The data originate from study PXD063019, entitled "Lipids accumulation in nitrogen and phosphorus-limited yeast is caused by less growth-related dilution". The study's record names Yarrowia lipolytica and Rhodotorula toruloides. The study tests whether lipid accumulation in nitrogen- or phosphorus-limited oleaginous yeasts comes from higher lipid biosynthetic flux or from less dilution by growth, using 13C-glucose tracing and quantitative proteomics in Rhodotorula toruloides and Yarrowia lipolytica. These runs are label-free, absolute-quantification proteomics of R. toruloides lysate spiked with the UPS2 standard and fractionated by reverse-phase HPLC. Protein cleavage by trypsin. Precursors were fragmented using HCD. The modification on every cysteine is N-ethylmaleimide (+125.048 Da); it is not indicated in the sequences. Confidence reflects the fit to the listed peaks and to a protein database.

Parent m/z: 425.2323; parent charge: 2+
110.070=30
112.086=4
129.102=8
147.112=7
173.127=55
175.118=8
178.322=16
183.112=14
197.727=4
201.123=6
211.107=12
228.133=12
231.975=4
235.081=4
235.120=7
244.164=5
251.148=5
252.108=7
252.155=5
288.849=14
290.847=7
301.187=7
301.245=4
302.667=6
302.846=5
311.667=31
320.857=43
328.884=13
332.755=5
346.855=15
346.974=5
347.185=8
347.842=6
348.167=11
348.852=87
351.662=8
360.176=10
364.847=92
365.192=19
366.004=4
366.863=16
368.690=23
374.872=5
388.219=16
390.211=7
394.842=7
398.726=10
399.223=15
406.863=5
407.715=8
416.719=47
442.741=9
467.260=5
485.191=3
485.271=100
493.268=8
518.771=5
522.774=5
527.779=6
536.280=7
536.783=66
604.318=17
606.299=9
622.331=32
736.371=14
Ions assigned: 147.112 y1 +K; 244.164 y2 +P; 301.187 y3 +G; 388.219 y4 +S; 485.271 y5 +P; 622.331 y6 +H; 311.667 y6²⁺; 736.371 y7 +N; 368.690 y7²⁺; 228.133 b2 +LN; 365.192 b3 +H; 606.299 b6 +PSG; 129.102 y1-H2O; 467.260 y5-H2O; 604.318 y6-H2O; 302.667 y6-H2O²⁺; 360.176 y7-NH3²⁺; 211.107 b2-NH3; 347.185 b3-H2O; 348.167 b3-NH3; 416.719 prec-NH3²⁺; 110.070 immonium H
Likeliest peptide: LNHPSGPK - 99%
Chemical formula: C37H60N12O11
Calculated mass: 848.4505 Da
Precursor mass error: -0.5 ppm
Backbone bonds with an ion: 7 of 7
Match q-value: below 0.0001
Neutral mass: 848.450 Da
Termini: one end was not made by the enzyme
Stretches of unproven order: none